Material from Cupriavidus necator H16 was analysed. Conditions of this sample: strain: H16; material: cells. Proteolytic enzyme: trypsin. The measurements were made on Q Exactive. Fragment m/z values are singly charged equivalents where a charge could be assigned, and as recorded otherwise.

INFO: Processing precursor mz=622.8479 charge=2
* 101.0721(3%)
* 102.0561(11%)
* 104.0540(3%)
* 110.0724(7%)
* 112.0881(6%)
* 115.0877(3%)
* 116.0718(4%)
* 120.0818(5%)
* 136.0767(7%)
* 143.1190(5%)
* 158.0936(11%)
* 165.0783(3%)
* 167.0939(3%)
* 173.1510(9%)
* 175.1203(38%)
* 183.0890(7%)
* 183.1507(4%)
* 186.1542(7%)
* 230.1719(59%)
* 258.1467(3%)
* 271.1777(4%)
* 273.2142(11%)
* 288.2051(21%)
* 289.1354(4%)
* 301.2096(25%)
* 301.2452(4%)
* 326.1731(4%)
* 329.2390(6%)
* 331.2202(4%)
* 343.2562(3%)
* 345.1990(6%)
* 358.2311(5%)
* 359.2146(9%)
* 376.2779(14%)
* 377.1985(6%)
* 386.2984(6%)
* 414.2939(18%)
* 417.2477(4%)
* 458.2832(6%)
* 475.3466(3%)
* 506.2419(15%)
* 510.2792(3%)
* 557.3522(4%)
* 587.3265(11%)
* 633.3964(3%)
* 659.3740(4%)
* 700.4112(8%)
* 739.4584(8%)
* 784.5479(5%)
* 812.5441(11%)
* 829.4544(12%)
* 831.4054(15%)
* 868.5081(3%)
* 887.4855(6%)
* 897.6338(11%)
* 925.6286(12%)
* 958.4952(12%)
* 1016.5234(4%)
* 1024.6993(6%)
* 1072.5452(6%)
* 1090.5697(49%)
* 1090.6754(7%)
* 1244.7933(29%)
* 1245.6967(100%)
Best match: [TMT6plex]-AIPIDEAMR [high]
Theoretical neutral mass: 1243.6797 Da; Precursor error: +1.2 ppm; Share of listed intensity explained: 34%; Source protein: Probable periplasmic serine endoprotease DegP-like (H16_A2560, Q0K8M8); Organism: Cupriavidus necator; Neutral mass: 1243.681 Da; Specificity: one end was not made by the enzyme; Residues whose order the peaks leave open: P3-D5, A7-M8
Assignments:
ion	m/z
E immonium	102.0561
M immonium	104.0540
R-17 immonium	112.0881
y1-17	158.0936
y1	175.1203
cleaved tag	230.1719
a1	273.2142
y2-17	289.1354
b1	301.2096
int PID	326.1731
y3	377.1985
a2	386.2984
b2	414.2939
y4	506.2419
b5	739.4584
y7	831.4054
b6	868.5081